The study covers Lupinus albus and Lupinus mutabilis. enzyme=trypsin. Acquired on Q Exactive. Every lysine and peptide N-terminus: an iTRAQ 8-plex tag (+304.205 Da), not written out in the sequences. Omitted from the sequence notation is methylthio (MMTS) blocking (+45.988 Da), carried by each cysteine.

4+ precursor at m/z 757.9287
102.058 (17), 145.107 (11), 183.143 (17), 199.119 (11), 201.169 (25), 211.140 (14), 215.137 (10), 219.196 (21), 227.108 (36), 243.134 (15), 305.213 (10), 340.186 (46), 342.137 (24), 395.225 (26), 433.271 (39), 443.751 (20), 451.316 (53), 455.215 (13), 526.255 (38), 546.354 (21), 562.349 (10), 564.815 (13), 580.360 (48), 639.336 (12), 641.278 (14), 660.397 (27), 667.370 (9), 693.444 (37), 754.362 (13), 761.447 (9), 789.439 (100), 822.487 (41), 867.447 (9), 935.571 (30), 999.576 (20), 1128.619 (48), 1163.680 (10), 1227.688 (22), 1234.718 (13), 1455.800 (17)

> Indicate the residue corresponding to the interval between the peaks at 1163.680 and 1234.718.
Gap 71.038: alanine (A), residue mass 71.037.

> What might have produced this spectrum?
QLNEPLEVIDPEIADIIELEK
Reliability: 0.99
Alternatives: none

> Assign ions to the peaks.
451.316 is y1, 580.360 is y2, 693.444 is y3, 822.487 is y4, 935.571 is y5, 1163.680 is y7, 1234.718 is y8, 433.271 is b1, 546.354 is b2, 660.397 is b3, 789.439 is b4, 999.576 is b6, 1128.619 is b7, 1227.688 is b8, 1455.800 is b10, 562.349 is y2-H2O, 761.447 is a4, 215.137 is internal-LE-CO, 243.134 is internal-LE, 340.186 is internal-EPL, 455.215 is internal-IDPE, 639.336 is internal-PEIADI, 667.370 is internal-PLEVID, 305.213 is tag ion

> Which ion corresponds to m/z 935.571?
m/z 935.571 represents y5, namely the last 5 residues (IELEK), charge 1+.